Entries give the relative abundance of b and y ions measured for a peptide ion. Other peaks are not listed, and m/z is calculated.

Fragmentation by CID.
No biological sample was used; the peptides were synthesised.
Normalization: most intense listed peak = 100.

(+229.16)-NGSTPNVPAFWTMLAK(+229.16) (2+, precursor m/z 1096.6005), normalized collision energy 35
'344.213' '5' [b1]; '376.276' '13' [y1]; '401.235' '6' [b2]; '447.313' '13' [y2]; '488.267' '17' [b3]
'560.397' '11' [y3]; '589.314' '37' [b4]; '686.367' '1' [b5]; '691.437' '10' [y4]; '792.485' '15' [y5]
'800.410' '39' [b6]; '802.447' '4' [y12²⁺]; '852.971' '2' [y13²⁺]; '896.487' '1' [y14²⁺]; '899.478' '66' [b7]
'924.998' '1' [y15²⁺]; '978.564' '20' [y6]; '996.531' '5' [b8]; '1067.568' '9' [b9]; '1125.633' '9' [y7]
'1196.670' '4' [y8]; '1214.637' '10' [b10]; '1293.723' '100' [y9]; '1392.791' '7' [y10]; '1400.716' '5' [b11]
'1501.764' '3' [b12]; '1506.834' '3' [y11]; '1603.887' '38' [y12]; '1632.804' '5' [b13]; '1704.934' '4' [y13]
'1745.888' '5' [b14]; '1791.967' '2' [y14]; '1816.925' '4' [b15]; '1848.988' '4' [y15]

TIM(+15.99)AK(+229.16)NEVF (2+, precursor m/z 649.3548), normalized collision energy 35
'265.155' '2' [y2]; '362.174' '2' [b3]; '395.738' '1' [b5²⁺]; '433.212' '1' [b4]; '452.760' '1' [b6²⁺]
'508.240' '17' [y4]; '517.281' '23' [b7²⁺]; '542.289' '18' [y7²⁺]; '566.815' '100' [b8²⁺]; '598.831' '2' [y8²⁺]
'790.469' '9' [b5]; '865.498' '3' [y5]; '904.512' '2' [b6]; '936.535' '5' [y6]; '1033.555' '6' [b7]
'1083.571' '3' [y7]

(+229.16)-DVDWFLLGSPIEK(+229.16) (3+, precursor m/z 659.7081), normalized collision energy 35
'309.705' '2' [y3²⁺]; '345.197' '2' [b1]; '358.231' '71' [y4²⁺]; '376.276' '74' [y1]; '401.747' '18' [y5²⁺]
'430.258' '15' [y6²⁺]; '444.266' '3' [b2]; '486.800' '11' [y7²⁺]; '505.318' '46' [y2]; '543.342' '8' [y8²⁺]
'616.876' '22' [y9²⁺]; '618.402' '31' [y3]; '715.455' '100' [y4]; '745.372' '9' [b4]; '767.429' '3' [y11²⁺]
'802.487' '25' [y5]; '859.509' '35' [y6]; '892.440' '25' [b5]; '972.593' '2' [y7]; '1005.524' '38' [b6]
'1118.608' '17' [b7]; '1175.630' '6' [b8]; '1262.662' '25' [b9]

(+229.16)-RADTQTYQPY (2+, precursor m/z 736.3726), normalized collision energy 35
'279.134' '28' [y2]; '386.271' '2' [b1]; '407.193' '2' [y3]; '451.748' '2' [b6²⁺]; '457.308' '2' [b2]
'533.280' '8' [b7²⁺]; '570.256' '1' [y4]; '572.335' '20' [b3]; '597.309' '100' [b8²⁺]; '645.836' '23' [b9²⁺]
'671.304' '2' [y5]; '673.383' '5' [b4]; '801.442' '3' [b5]; '900.410' '2' [y7]; '902.489' '3' [b6]
'1065.553' '11' [b7]; '1193.611' '44' [b8]

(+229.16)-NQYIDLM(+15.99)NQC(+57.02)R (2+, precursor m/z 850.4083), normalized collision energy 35
'635.335' '11' [b3]; '748.419' '22' [b4]; '837.371' '56' [y6]; '863.446' '100' [b5]

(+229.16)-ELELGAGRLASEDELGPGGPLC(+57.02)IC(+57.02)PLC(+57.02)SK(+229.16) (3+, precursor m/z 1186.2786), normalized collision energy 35
'359.213' '9' [b1]; '376.276' '13' [y1]; '417.241' '2' [y5²⁺]; '463.308' '18' [y2]; '472.297' '9' [b2]
'497.257' '7' [y6²⁺]; '528.306' '9' [b8²⁺]; '553.799' '4' [y7²⁺]; '584.848' '4' [b9²⁺]; '601.339' '31' [b3]
'620.367' '7' [b10²⁺]; '623.338' '24' [y3]; '663.883' '4' [b11²⁺]; '690.356' '4' [y9²⁺]; '714.424' '27' [b4]
'728.404' '22' [b12²⁺]; '736.422' '11' [y4]; '738.882' '9' [y10²⁺]; '767.393' '9' [y11²⁺]; '771.445' '16' [b5]
'785.917' '82' [b13²⁺]; '795.904' '4' [y12²⁺]; '833.475' '100' [y5]; '842.482' '13' [b6]; '844.430' '58' [y13²⁺]
'850.439' '20' [b14²⁺]; '872.941' '18' [y14²⁺]; '899.504' '9' [b7]; '906.981' '18' [b15²⁺]; '929.483' '9' [y15²⁺]
'935.491' '18' [b16²⁺]; '984.018' '9' [b17²⁺]; '993.506' '87' [y6]; '1012.529' '38' [b18²⁺]; '1041.039' '31' [b19²⁺]
'1051.518' '11' [y17²⁺]; '1055.605' '13' [b8]; '1089.566' '20' [b20²⁺]; '1106.590' '38' [y7]; '1116.039' '20' [y18²⁺]
'1146.108' '51' [b21²⁺]; '1159.555' '36' [y19²⁺]; '1168.689' '42' [b9]; '1195.074' '4' [y20²⁺]; '1226.123' '38' [b22²⁺]
'1239.726' '11' [b10]; '1251.616' '7' [y21²⁺]; '1266.621' '44' [y8]; '1326.758' '7' [b11]; '1329.666' '7' [y22²⁺]
'1358.177' '9' [y23²⁺]; '1362.680' '51' [b24²⁺]; '1379.705' '7' [y9]; '1393.695' '9' [y24²⁺]; '1422.206' '2' [y25²⁺]
'1455.800' '16' [b12]; '1467.749' '13' [b26²⁺]; '1476.757' '29' [y10]; '1478.748' '51' [y26²⁺]; '1533.779' '18' [y11]
'1570.827' '20' [b13]; '1590.800' '13' [y12]; '1687.853' '18' [y13]; '1699.870' '24' [b14]; '1744.875' '16' [y14]
'1812.954' '31' [b15]; '1857.959' '9' [y15]; '1869.976' '27' [b16]; '1987.001' '20' [y16]